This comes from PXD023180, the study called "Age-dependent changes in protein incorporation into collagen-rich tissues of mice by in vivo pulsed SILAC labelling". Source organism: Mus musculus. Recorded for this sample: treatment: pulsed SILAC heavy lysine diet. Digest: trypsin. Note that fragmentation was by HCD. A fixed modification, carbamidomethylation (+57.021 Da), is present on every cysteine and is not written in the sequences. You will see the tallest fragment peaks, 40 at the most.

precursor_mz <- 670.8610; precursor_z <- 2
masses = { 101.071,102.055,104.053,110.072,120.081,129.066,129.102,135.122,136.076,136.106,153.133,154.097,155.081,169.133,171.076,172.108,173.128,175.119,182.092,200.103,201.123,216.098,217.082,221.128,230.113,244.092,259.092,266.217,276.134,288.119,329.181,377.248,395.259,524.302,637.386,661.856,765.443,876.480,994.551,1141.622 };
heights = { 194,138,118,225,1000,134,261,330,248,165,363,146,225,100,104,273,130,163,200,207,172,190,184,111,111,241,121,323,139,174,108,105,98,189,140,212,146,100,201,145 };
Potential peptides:
  QAFTQQIEELK[+6.0201]	very high, 99%
Formula: C53[13C]6H95N15O20 | Theoretical neutral mass: 1339.7079 Da | Precursor mass error: -0.3 ppm | Residues the ladder does not order: Q1-A2, T4-Q5
Explained peaks: y1 +K[+6.0201] = 153.133, y2 +L = 266.217, y3 +E = 395.259, y4 +E = 524.302, y5 +I = 637.386, y6 +Q = 765.443, y8 +TQ = 994.551, y9 +F = 1141.622, b2 +QA = 200.103, y1-H2O = 135.122, y1-NH3 = 136.106, y3-H2O = 377.248, y7-NH3 = 876.480, b2-H2O = 182.092, a1 = 101.071, a2 = 172.108, prec-H2O^2 = 661.856, internal TQ = 230.113, internal EE = 259.092, immonium E = 102.055, immonium F = 120.081